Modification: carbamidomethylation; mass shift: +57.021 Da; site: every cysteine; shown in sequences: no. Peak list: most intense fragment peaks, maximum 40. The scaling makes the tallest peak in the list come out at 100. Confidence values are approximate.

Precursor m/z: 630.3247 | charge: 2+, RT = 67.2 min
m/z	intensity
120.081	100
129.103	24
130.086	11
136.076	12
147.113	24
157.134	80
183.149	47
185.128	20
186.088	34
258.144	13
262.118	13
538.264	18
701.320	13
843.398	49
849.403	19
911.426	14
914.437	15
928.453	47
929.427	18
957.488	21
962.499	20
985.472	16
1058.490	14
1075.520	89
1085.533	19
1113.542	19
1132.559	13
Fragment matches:
imm. F: 120.08
y1-H2O: 129.10
y1-NH3: 130.09
y1: 147.11
a2: 157.13
b2: 185.13
y2-NH3: 258.14
internal FN: 262.12
y9^2: 538.26
y6: 701.32
b7: 843.40
y8-NH3: 911.43
b8: 914.44
y8: 928.45
a9: 957.49
b9: 985.47
y9-NH3: 1058.49
y9: 1075.52
a10: 1085.53
b10: 1113.54
Sequence: ALFNLFDAAQK with a sodium ion in place of a proton (+21.982 Da); the site is not settled
Assignment confidence: fairly confident, 90%
Precursor neutral mass: 1258.635 Da

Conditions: The sample was prepared from Brucella abortus. Sample details: strain: 104-M; material: cells. Proteins were cut into peptides with trypsin. Spectra were acquired on Q Exactive.